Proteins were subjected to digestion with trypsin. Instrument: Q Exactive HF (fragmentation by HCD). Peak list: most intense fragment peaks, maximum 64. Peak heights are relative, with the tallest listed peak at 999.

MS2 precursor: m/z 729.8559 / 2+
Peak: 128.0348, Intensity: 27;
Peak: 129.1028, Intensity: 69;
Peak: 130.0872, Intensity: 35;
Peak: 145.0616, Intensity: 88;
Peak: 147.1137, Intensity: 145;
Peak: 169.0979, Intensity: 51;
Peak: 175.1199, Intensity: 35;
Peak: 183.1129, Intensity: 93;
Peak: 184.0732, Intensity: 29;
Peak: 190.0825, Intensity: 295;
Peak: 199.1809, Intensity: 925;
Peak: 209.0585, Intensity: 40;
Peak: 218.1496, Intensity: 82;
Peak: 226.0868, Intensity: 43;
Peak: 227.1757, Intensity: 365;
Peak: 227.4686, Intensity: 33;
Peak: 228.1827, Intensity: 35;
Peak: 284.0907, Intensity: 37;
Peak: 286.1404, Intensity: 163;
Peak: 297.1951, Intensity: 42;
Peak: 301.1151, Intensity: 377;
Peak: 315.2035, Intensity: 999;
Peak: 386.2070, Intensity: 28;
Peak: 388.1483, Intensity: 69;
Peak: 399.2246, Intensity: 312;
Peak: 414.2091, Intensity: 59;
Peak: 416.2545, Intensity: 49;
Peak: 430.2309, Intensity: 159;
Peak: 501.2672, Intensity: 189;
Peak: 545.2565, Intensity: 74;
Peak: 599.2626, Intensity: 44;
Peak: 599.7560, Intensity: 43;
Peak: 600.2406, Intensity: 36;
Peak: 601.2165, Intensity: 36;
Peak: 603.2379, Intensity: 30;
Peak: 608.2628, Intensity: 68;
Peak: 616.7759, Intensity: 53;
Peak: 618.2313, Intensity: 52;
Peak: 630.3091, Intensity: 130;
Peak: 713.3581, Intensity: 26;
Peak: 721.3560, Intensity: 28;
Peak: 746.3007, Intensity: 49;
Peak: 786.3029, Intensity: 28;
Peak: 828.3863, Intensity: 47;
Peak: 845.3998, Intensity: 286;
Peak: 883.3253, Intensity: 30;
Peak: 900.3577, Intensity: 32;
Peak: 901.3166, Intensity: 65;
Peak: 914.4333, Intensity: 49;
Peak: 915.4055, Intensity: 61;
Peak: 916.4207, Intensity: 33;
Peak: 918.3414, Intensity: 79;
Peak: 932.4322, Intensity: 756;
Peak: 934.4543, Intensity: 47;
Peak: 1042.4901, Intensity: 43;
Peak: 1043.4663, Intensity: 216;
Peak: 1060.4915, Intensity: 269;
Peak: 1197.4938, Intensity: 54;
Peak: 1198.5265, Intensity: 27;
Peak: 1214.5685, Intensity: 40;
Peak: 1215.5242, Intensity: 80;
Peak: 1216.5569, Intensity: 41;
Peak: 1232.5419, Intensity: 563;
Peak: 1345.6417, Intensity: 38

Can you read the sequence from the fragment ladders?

Since the precursor at m/z 729.8559 has charge 2+, its neutral mass is 1457.697 Da.

The y ions, taken from the C-terminus, build up from water plus a proton (19.018):
y1 147.1137: +128.0959 = K
y2 218.1496: +71.0359 = A
y3 315.2035: +97.0539 = P
y4 430.2309: +115.0274 = D
y5 501.2672: +71.0363 = A
y6 630.3091: +129.0419 = E
y8 845.3998: +215.0907 = a gap, perhaps N + T, or Q + S
y9 932.4322: +87.0324 = S
y10 1060.4915: +128.0593 = Q
y11 1232.5419: +172.0504 = D(+57.02)
From: last y ion; to: whole peptide (MH+); difference: 226.16 = a gap consistent with L/I + L/I

With a proton (1.007) as the starting point, the b ladder from the N-terminus reads:
b2 227.1757: +226.1684 = a gap consistent with L/I + L/I
b3 399.2246: +172.0489 = D(+57.02)

Putting the steps together: [226.1684]D(+57.02)QS[215.0907]EADPAK. This is not a full sequence.

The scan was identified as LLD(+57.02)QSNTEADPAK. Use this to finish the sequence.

LL accounts for the 226.1684 gap (calc. 226.168).
NT accounts for the 215.0907 gap (calc. 215.091).
Peptide mass: 1457.700 Da (calculated).

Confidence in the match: fairly high
Labelled peaks: 129.1028 (y1-H2O+), 130.0872 (y1-NH3+), 147.1137 (y1+), 169.0979 (int PA), 199.1809 (a2+), 218.1496 (y2+), 227.1757 (b2+), 286.1404 (int LD(+57.02)), 297.1951 (y3-H2O+), 301.1151 (int D(+57.02)Q), 315.2035 (y3+), 388.1483 (int D(+57.02)QS), 399.2246 (b3+), 430.2309 (y4+), 501.2672 (y5+), 608.2628 (y11-NH3++), 616.7759 (y11++), 630.3091 (y6+), 845.3998 (y8+), 915.4055 (y9-NH3+), 932.4322 (y9+), 1042.4901 (y10-H2O+), 1043.4663 (y10-NH3+), 1060.4915 (y10+), 1215.5242 (y11-NH3+), 1232.5419 (y11+)